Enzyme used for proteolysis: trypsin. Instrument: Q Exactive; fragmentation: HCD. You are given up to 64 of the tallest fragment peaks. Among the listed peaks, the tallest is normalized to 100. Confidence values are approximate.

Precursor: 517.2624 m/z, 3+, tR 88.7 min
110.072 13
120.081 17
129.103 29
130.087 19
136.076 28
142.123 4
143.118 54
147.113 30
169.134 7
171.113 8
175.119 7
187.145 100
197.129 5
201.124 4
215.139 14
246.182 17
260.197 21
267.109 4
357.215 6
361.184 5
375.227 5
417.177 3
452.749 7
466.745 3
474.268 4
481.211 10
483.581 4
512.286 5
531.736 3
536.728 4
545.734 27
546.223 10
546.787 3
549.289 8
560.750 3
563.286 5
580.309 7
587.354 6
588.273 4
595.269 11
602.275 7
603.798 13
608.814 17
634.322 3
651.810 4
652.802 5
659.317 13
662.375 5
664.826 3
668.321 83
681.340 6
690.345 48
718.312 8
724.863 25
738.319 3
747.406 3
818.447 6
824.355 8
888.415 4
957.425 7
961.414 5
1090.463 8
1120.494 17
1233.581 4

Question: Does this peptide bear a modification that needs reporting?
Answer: No modifications to list.

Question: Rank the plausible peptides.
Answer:
1. TLEDRFFEHEVK (prob. 0.99)

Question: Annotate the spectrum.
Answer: 110.072 -> Imm-H, 120.081 -> Imm-F, 129.103 -> y1-H2O, 130.087 -> y1-NH3, 147.113 -> y1, 187.145 -> a2, 197.129 -> b2-H2O, 215.139 -> b2, 246.182 -> y2, 267.109 -> int EH, 357.215 -> y3-H2O, 375.227 -> y3, 483.581 -> y11³⁺, 512.286 -> y4, 588.273 -> b9²⁺, 603.798 -> y9²⁺, 652.802 -> b10²⁺, 659.317 -> y10-H2O²⁺, 668.321 -> y10²⁺, 724.863 -> y11²⁺